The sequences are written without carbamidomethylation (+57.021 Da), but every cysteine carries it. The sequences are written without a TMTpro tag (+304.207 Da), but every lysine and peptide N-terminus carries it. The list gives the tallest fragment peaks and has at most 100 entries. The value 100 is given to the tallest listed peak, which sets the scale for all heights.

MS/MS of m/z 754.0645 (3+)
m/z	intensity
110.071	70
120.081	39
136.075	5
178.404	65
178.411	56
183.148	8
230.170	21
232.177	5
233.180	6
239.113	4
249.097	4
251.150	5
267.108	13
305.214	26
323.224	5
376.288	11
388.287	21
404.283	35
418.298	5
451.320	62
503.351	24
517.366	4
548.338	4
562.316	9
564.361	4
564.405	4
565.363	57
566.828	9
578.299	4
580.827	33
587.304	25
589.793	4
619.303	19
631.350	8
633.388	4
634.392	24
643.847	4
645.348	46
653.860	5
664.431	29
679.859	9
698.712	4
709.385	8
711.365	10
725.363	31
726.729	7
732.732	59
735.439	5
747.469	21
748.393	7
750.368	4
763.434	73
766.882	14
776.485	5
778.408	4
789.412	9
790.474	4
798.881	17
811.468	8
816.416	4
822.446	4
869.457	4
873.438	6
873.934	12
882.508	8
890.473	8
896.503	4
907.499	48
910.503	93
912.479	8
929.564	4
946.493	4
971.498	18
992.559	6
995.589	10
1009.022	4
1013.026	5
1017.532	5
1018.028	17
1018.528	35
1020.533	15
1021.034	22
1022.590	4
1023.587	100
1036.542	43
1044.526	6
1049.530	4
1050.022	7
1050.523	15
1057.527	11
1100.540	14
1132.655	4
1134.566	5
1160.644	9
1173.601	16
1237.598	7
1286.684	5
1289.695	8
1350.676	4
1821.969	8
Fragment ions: 451.320 = y1; 565.363 = y2; 664.431 = y3; 811.468 = y4; 971.498 = y5; 1100.540 = y6; 1237.598 = y7; 619.303 = y7^2; 1350.676 = y8; 404.283 = b1; 503.351 = b2; 634.392 = b3; 763.434 = b4; 910.503 = b5; 1023.587 = b6; 1160.644 = b7; 580.827 = b7^2; 1289.695 = b8; 645.348 = b8^2; 725.363 = b9^2; 798.881 = b10^2; 548.338 = y2-NH3; 747.469 = y4-CH4SO; 907.499 = y5-CH4SO; 1036.542 = y6-CH4SO; 1173.601 = y7-CH4SO; 587.304 = y7-CH4SO^2; 1286.684 = y8-CH4SO; 376.288 = a1; 735.439 = a4; 882.508 = a5; 995.589 = a6; 1132.655 = a7; 732.732 = prec-CH4SO^3; 748.393 = prec-NH3^3; 239.113 = internal-HE-CO; 249.097 = internal-HE-H2O; 251.150 = internal-LH; 267.108 = internal-HE; 110.071 = imm. H; 120.081 = imm. F; 305.214 = cleaved tag
Putative IDs:
- VVMEFLHECM[Oxidation]VNK	99%
Modifications: oxidation on M10
Molecular formula: C87[13C]14H164N20[15N]4O27S3
Precursor mass error: +0.3 ppm
Explained intensity: 67%
Protein match: DBIRD complex subunit ZNF326 (ZNF326, Q5BKZ1)
Location: 352-364
Species: Homo sapiens
Observed mass: 2259.172 Da

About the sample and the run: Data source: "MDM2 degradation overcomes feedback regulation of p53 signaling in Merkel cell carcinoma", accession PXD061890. The sample was obtained from Homo sapiens. Enzyme used for proteolysis: trypsin. The fragmentation method was HCD, and the measurements were made on Orbitrap Fusion Lumos.